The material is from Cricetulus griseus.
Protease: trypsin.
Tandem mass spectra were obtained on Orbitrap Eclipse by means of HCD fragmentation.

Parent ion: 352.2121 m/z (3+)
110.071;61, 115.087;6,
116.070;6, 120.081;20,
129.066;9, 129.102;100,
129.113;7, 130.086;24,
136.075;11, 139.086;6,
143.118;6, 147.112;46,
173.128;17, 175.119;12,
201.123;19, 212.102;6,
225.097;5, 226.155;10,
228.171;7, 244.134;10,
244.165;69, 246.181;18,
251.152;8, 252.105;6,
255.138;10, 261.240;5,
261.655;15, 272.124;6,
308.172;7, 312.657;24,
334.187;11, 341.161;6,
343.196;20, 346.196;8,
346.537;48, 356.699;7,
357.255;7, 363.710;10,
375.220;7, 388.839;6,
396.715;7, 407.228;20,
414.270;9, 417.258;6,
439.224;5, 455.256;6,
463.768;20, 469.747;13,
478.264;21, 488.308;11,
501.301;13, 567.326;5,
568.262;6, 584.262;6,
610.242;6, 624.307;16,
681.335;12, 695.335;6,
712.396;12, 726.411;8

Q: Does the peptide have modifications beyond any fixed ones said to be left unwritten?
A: Modifications to report: none.

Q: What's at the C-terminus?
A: K = lysine.

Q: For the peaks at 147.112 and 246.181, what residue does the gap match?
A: The observed gap, 99.069, agrees with the residue mass of valine (V), 99.068.

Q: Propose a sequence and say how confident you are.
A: KLSTHIEVK (prob. 99%)

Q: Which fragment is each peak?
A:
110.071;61 [Imm-H], 115.087;6 [n/a],
116.070;6 [n/a], 120.081;20 [n/a],
129.066;9 [n/a], 129.102;100 [y1-H2O],
129.113;7 [n/a], 130.086;24 [y1-NH3],
136.075;11 [n/a], 139.086;6 [n/a],
143.118;6 [n/a], 147.112;46 [y1],
173.128;17 [n/a], 175.119;12 [n/a],
201.123;19 [n/a], 212.102;6 [n/a],
225.097;5 [n/a], 226.155;10 [n/a],
228.171;7 [n/a], 244.134;10 [n/a],
244.165;69 [n/a], 246.181;18 [y2],
251.152;8 [n/a], 252.105;6 [n/a],
255.138;10 [n/a], 261.240;5 [n/a],
261.655;15 [n/a], 272.124;6 [n/a],
308.172;7 [n/a], 312.657;24 [n/a],
334.187;11 [n/a], 341.161;6 [n/a],
343.196;20 [n/a], 346.196;8 [n/a],
346.537;48 [prec-NH3 3+], 356.699;7 [n/a],
357.255;7 [n/a], 363.710;10 [y6 2+],
375.220;7 [y3], 388.839;6 [n/a],
396.715;7 [b7-NH3 2+], 407.228;20 [y7 2+],
414.270;9 [n/a], 417.258;6 [n/a],
439.224;5 [n/a], 455.256;6 [y8-NH3 2+],
463.768;20 [y8 2+], 469.747;13 [n/a],
478.264;21 [n/a], 488.308;11 [y4],
501.301;13 [n/a], 567.326;5 [b5],
568.262;6 [n/a], 584.262;6 [n/a],
610.242;6 [n/a], 624.307;16 [n/a],
681.335;12 [n/a], 695.335;6 [n/a],
712.396;12 [n/a], 726.411;8 [y6]
Probable second peptide in the scan: VKDPNSGLPK (3+), giving b2 = 228.17; y2 = 244.17; b3 = 343.20; y4 = 414.27; y5 = 501.30; y7 = 712.40